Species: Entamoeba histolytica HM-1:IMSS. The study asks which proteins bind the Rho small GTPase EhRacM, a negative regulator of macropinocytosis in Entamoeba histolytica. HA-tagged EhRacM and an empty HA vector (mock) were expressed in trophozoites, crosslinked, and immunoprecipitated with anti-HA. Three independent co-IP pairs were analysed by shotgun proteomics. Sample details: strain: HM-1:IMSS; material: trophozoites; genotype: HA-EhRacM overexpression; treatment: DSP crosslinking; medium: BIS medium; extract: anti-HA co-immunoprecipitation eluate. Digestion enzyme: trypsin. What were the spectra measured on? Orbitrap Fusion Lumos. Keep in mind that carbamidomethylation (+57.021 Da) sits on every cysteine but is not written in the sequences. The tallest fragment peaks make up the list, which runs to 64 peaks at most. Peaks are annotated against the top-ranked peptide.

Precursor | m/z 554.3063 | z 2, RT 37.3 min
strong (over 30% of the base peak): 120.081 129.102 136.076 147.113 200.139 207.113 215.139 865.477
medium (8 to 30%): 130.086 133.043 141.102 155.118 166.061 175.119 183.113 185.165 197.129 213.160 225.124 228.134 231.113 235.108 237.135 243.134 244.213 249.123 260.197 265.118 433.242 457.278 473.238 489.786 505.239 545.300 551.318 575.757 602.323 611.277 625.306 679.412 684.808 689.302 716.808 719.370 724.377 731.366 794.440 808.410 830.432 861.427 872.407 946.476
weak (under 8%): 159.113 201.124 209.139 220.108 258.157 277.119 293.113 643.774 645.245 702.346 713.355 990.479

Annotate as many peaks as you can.
y_1-H2O (129.102) | y_1-NH3 (130.086) | immonium Y (136.076) | y_1 (147.113) | a_2 (215.139) | b_2-H2O (225.124) | b_2 (243.134) | y_2 (260.197) | y_7++ (433.242) | y_8++ (489.786) | prec-H2O++ (545.300) | y_4 (551.318) | y_5 (679.412) | b_6-H2O (702.346) | y_6 (794.440) | y_7 (865.477)

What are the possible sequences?
ELADKYQLK
Confidence: confident

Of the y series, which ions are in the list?
y1, y2, y4, y5, y6, y7 and y8.

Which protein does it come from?
Nucleotide binding protein 2, putative (EHI_000610, C4LZB2), residues 219 to 227.

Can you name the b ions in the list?
b2.

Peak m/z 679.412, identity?
That peak, m/z 679.412, is y_5: the last 5 residues (KYQLK), charge 1+.